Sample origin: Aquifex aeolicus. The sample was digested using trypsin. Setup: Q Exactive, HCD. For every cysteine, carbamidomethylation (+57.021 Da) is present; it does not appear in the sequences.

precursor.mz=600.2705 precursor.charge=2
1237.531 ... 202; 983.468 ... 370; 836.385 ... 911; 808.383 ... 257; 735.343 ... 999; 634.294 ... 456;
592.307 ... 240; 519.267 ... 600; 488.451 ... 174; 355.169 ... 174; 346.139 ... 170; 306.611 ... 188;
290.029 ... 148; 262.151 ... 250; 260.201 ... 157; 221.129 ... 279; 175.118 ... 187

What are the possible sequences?
ESFTTDAWSR
Confidence: very high, 99%

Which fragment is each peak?
175.12  y1
262.15  y2
519.27  y4
634.29  y5
735.34  y6
836.39  y7
983.47  y8
346.14  b3-H2O

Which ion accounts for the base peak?
m/z 735.343 is identified as y6, representing the last 6 residues (TDAWSR), charge 1+.

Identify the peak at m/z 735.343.
At m/z 735.343: y6, corresponding to the last 6 residues (TDAWSR), charge 1+.

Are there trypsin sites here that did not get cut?
No, none.

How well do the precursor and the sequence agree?
m/z (calc) = 600.2700; error = +0.8 ppm.